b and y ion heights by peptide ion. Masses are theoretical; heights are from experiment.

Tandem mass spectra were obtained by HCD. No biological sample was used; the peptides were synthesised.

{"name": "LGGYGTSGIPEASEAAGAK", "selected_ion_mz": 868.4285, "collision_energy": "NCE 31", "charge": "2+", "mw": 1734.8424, "mz_array": [147.113, 171.113, 218.150, 228.134, 275.171, 417.246, 465.730, 546.288, 633.320, 693.320, 704.357, 806.404, 833.400, 930.453, 1032.500, 1043.537, 1100.558, 1187.590, 1288.638, 1345.659], "intensity_array": [2, 2, 1, 6, 4, 7, 2, 2, 5, 4, 7, 4, 3, 100, 3, 6, 11, 13, 4, 10], "ion": ["y1", "b2", "y2", "b3", "y3", "y5", "y10^2", "y6", "y7", "b8", "y8", "b9", "y9", "y10", "b11", "y11", "y12", "y13", "y14", "y15"]}

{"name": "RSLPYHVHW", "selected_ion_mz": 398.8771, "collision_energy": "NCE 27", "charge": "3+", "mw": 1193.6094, "mz_array": [205.097, 227.642, 244.140, 289.645, 342.156, 357.224, 377.703, 419.703, 427.238, 441.224, 454.277, 476.245, 495.767, 578.283, 617.341, 741.347, 754.399, 838.399, 853.468, 1038.516], "intensity_array": [20, 5, 7, 14, 36, 100, 37, 7, 11, 14, 3, 1, 19, 23, 37, 9, 9, 3, 31, 1], "ion": ["y1", "b4^2", "b2", "y4^2", "y2", "b3", "b6^2", "y6^2", "b7^2", "y3", "b4", "y7^2", "b8^2", "y4", "b5", "y5", "b6", "y6", "b7", "y8"]}

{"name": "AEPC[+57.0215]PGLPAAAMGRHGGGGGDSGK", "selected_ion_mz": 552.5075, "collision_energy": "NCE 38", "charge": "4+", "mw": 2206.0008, "mz_array": [147.113, 201.087, 204.134, 291.166, 494.900, 520.236, 521.245, 525.250, 582.272, 586.765, 622.283, 634.279, 657.802, 691.301, 693.321, 741.847, 826.900, 875.426, 1041.482, 1243.560], "intensity_array": [32, 22, 23, 55, 8, 11, 34, 67, 5, 40, 74, 12, 68, 16, 63, 100, 6, 12, 7, 7], "ion": ["y1", "b2", "y2", "y3", "y17^3", "y6", "y12^2", "b16^3", "b19^3", "y13^2", "y14^2", "y8", "y15^2", "y9", "y16^2", "y17^2", "y19^2", "y20^2", "y12", "y14"]}

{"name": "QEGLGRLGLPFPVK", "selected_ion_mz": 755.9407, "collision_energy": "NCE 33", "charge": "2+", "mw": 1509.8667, "mz_array": [147.113, 246.181, 258.108, 315.130, 343.234, 406.225, 462.767, 490.302, 511.293, 584.827, 587.355, 598.879, 627.390, 633.354, 641.337, 682.888, 691.911, 700.439, 754.421, 757.461, 811.442, 870.545, 924.526, 1021.579, 1026.646, 1083.667, 1168.647, 1196.751, 1253.773, 1364.769, 1382.815], "intensity_array": [40, 11, 7, 4, 100, 2, 10, 6, 14, 8, 23, 1, 11, 8, 4, 3, 4, 2, 3, 4, 5, 3, 43, 3, 1, 7, 72, 1, 10, 9, 3], "ion": ["y1", "y2", "b2", "b3", "y3", "b8^2", "b9^2", "y4", "b10^2", "b11^2", "y5", "y11^2", "y12^2", "b12^2", "b6", "b13^2", "y13^2", "y6", "b7", "y7", "b8", "y8", "b9", "b10", "y9", "y10", "b11", "y11", "y12", "b13", "y13"]}

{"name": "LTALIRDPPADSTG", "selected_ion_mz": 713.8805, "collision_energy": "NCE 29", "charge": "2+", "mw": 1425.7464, "mz_array": [177.087, 215.139, 264.119, 286.176, 379.146, 392.240, 399.260, 440.766, 489.293, 512.344, 524.811, 547.236, 582.325, 625.841, 644.289, 668.445, 676.364, 759.316, 783.472, 880.525, 915.417, 1028.501, 1048.615, 1141.585, 1163.642, 1212.622, 1250.674, 1313.670], "intensity_array": [70, 51, 17, 47, 5, 2, 36, 6, 5, 7, 5, 26, 18, 17, 64, 41, 2, 8, 100, 26, 41, 44, 42, 21, 78, 39, 34, 7], "ion": ["y2", "b2", "y3", "b3", "y4", "b7^2", "b4", "b8^2", "b9^2", "b5", "b10^2", "y6", "b11^2", "b12^2", "y7", "b6", "b13^2", "y8", "b7", "b8", "y9", "y10", "b10", "y11", "b11", "y12", "b12", "y13"]}

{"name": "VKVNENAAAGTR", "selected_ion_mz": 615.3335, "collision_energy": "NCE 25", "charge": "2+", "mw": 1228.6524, "mz_array": [175.119, 228.171, 327.239, 333.188, 404.225, 441.282, 475.262, 501.752, 546.299, 565.799, 570.325, 660.342, 684.367, 755.405, 789.385, 826.442, 897.479, 903.428, 1002.496], "intensity_array": [2, 45, 20, 9, 9, 3, 8, 3, 13, 43, 9, 20, 2, 4, 14, 4, 5, 62, 100], "ion": ["y1", "b2", "b3", "y3", "y4", "b4", "y5", "y10^2", "y6", "y11^2", "b5", "y7", "b6", "b7", "y8", "b8", "b9", "y9", "y10"]}

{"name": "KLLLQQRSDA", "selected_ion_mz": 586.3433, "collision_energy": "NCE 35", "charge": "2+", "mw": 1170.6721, "mz_array": [205.082, 242.186, 352.670, 355.270, 409.212, 440.790, 448.215, 465.754, 468.354, 484.306, 522.296, 541.819, 576.274, 596.413, 704.332, 724.472, 817.416, 930.500, 1043.584], "intensity_array": [2, 17, 1, 18, 1, 4, 9, 2, 9, 1, 1, 12, 23, 2, 49, 1, 68, 100, 47], "ion": ["y2", "b2", "y6^2", "b3", "y7^2", "b7^2", "y4", "y8^2", "b4", "b8^2", "y9^2", "b9^2", "y5", "b5", "y6", "b6", "y7", "y8", "y9"]}

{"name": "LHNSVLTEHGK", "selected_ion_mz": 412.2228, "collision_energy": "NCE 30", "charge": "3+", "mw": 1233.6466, "mz_array": [147.113, 204.134, 251.150, 286.145, 342.687, 365.193, 392.222, 544.778, 571.283, 684.367], "intensity_array": [34, 3, 15, 51, 91, 1, 21, 3, 100, 65], "ion": ["y1", "y2", "b2", "y5^2", "y6^2", "b3", "y7^2", "b10^2", "y5", "y6"]}

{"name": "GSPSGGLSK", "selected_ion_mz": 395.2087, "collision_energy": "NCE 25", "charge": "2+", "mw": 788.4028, "mz_array": [145.061, 147.113, 234.145, 242.114, 323.182, 366.698, 461.272, 548.304, 645.357], "intensity_array": [8, 4, 1, 1, 100, 1, 6, 14, 22], "ion": ["b2", "y1", "y2", "b3", "y7^2", "y8^2", "y5", "y6", "y7"]}